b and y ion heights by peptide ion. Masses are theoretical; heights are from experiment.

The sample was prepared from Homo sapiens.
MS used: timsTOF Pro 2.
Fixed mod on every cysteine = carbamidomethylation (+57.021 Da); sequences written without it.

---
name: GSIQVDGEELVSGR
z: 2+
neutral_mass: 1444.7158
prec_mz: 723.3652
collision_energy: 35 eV
mz: [258.145, 319.172, 531.325, 660.367, 789.410, 846.432, 961.458, 1060.527, 1188.585]
intensity: [23, 29, 12, 11, 37, 11, 100, 11, 10]
ann: ["b3", "y3", "y5", "y6", "y7", "y8", "y9", "y10", "y11"]

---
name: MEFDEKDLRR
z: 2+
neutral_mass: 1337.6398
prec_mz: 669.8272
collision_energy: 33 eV
mz: [261.090, 331.220, 444.304, 523.186, 559.331, 687.426, 895.350, 931.496, 1008.434, 1164.535]
intensity: [12, 46, 53, 11, 11, 37, 100, 65, 24, 53]
ann: ["b2", "y2", "y3", "b4", "y4", "y5", "b7", "y7", "b8", "b9"]

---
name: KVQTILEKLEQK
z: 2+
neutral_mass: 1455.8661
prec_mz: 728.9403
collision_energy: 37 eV
mz: [228.171, 275.171, 356.229, 404.214, 457.277, 517.298, 570.361, 645.393, 683.445, 774.436, 812.488, 887.520, 1000.604, 1053.667, 1101.651, 1182.709, 1229.710, 1310.768, 1328.778]
intensity: [18, 100, 51, 66, 19, 65, 44, 62, 22, 55, 44, 32, 49, 13, 41, 21, 19, 38, 11]
ann: ["b2", "y2", "b3", "y3", "b4", "y4", "b5", "y5", "b6", "y6", "b7", "y7", "y8", "b9", "y9", "b10", "y10", "b11", "y11"]

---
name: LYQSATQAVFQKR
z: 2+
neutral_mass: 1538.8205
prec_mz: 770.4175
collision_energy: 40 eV
mz: [303.214, 405.213, 431.272, 492.245, 563.282, 578.341, 664.330, 677.409, 748.446, 792.389, 876.505, 962.494, 977.553, 1048.590, 1135.622, 1263.680]
intensity: [12, 12, 21, 43, 10, 68, 41, 66, 46, 32, 42, 41, 11, 27, 100, 30]
ann: ["y2", "b3", "y3", "b4", "b5", "y4", "b6", "y5", "y6", "b7", "y7", "b9", "y8", "y9", "y10", "y11"]

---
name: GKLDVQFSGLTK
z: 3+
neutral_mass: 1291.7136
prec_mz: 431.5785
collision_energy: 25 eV
mz: [299.208, 361.245, 414.235, 418.266, 438.235, 505.298, 513.303, 641.362, 652.366, 780.425]
intensity: [28, 76, 100, 67, 11, 89, 23, 11, 47, 27]
ann: ["b3", "y3", "b4", "y4", "b8^2", "y5", "b5", "b6", "y6", "y7"]

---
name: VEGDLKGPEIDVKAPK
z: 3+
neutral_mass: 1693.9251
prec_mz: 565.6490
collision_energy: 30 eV
mz: [244.166, 315.203, 398.714, 401.167, 443.298, 498.790, 514.251, 527.301, 542.366, 591.348, 647.890, 657.393, 699.367, 705.404, 733.914, 770.477, 798.436, 899.520, 925.463, 996.572, 1053.594, 1153.573, 1181.689]
intensity: [84, 27, 52, 14, 14, 38, 32, 98, 86, 58, 40, 100, 46, 27, 13, 41, 44, 66, 12, 48, 51, 12, 27]
ann: ["y2", "y3", "b8^2", "b4", "y4", "y9^2", "b5", "y10^2", "y5", "y11^2", "y12^2", "y6", "b7", "y13^2", "y14^2", "y7", "y15^2", "y8", "b9", "y9", "y10", "b11", "y11"]

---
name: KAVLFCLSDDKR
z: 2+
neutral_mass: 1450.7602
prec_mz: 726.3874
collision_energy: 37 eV
mz: [303.214, 412.292, 418.241, 620.300, 733.384, 893.415, 1034.534, 1040.483, 1149.561, 1153.567, 1323.673]
intensity: [84, 86, 45, 94, 100, 26, 28, 22, 41, 54, 38]
ann: ["y2", "b4", "y3", "y5", "y6", "y7", "b9", "y8", "b10", "y9", "y11"]

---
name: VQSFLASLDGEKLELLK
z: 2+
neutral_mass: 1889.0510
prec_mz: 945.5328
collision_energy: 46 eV
mz: [228.134, 260.197, 315.166, 373.281, 462.235, 502.324, 575.319, 615.408, 646.356, 733.388, 743.503, 872.545, 929.567, 961.499, 1044.594, 1147.563, 1157.678, 1244.710, 1315.747, 1388.742, 1428.831, 1517.785, 1630.869, 1662.931]
intensity: [58, 24, 33, 88, 40, 93, 56, 11, 75, 83, 31, 100, 12, 15, 67, 29, 38, 57, 66, 28, 54, 71, 40, 63]
ann: ["b2", "y2", "b3", "y3", "b4", "y4", "b5", "y5", "b6", "b7", "y6", "y7", "y8", "b9", "y9", "b11", "y10", "y11", "y12", "b13", "y13", "b14", "b15", "y15"]

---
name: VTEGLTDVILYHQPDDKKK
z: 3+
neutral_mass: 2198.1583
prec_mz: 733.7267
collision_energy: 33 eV
mz: [387.187, 403.303, 498.267, 500.271, 518.330, 579.799, 601.319, 636.341, 692.883, 716.346, 730.409, 742.417, 799.930, 815.415, 850.454, 858.468, 906.996, 935.507, 995.527, 1000.028, 1027.034, 1041.583, 1050.552, 1158.590, 1271.674]
intensity: [100, 9, 45, 8, 18, 53, 9, 31, 26, 9, 64, 31, 25, 75, 73, 42, 51, 34, 37, 20, 9, 22, 33, 42, 9]
ann: ["b4", "y3", "y8^2", "b5", "y4", "y9^2", "b6", "y10^2", "y11^2", "b7", "y6", "y12^2", "y13^2", "b8", "y14^2", "y7", "y15^2", "y16^2", "y8", "y17^2", "b18^2", "b10", "y18^2", "y9", "y10"]

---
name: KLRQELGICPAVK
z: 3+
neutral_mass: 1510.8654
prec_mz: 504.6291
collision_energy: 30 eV
mz: [328.198, 398.287, 413.251, 414.271, 469.793, 493.771, 549.808, 574.302, 598.334, 635.850, 655.389, 683.387, 687.386, 692.392, 744.407, 768.473, 825.494, 857.491, 938.578, 986.534]
intensity: [37, 49, 100, 11, 74, 34, 27, 9, 24, 37, 36, 20, 9, 35, 20, 10, 27, 23, 35, 30]
ann: ["b5^2", "b3", "b7^2", "y4", "b8^2", "y9^2", "b9^2", "y5", "b10^2", "y11^2", "b5", "b12^2", "y6", "y12^2", "y7", "b6", "b7", "y8", "b8", "y9"]